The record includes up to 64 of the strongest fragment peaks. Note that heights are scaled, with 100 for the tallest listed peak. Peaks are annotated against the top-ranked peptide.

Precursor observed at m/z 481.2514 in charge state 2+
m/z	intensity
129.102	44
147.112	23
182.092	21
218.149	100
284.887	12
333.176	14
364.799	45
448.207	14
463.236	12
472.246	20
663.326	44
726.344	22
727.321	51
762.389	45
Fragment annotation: 147.11 (y1), 218.15 (y2), 333.18 (y3), 448.21 (y4), 663.33 (y6), 762.39 (y7), 129.10 (y1-H2O), 182.09 (b2-H2O), 726.34 (b7-H2O), 727.32 (b7-NH3), 472.25 (precursor-H2O²⁺)
Call: QAVSKDDAK - high
PTMs: none; Elemental formula: C39H68N12O16; Theoretical neutral mass: 960.4876 Da; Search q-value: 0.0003; From protein: PTS system, trehalose-specific IIBC component (VC_0910, Q9KTJ2); Position in protein: 89-97; Neutral mass: 960.488 Da

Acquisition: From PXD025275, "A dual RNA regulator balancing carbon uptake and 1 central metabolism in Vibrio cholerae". The sample was sourced from Vibrio cholerae O1 biovar El Tor str. N16961. Anti-FLAG co-immunoprecipitation from mid-log LB cultures; SP3 cleanup, reduction, alkylation, trypsin digestion; nanoLC on Acclaim PepMap C18 (50 cm) coupled to Q Exactive Plus; Proteome Discoverer SequestHT search. Experimental condition: material: cell lysate immunoprecipitate; genotype: wild type with empty vector control; treatment: anti-FLAG pull-down; medium: LB; time: mid-log phase. Cleaved with trypsin. Fragment spectra were generated by HCD and measured on Q Exactive Plus.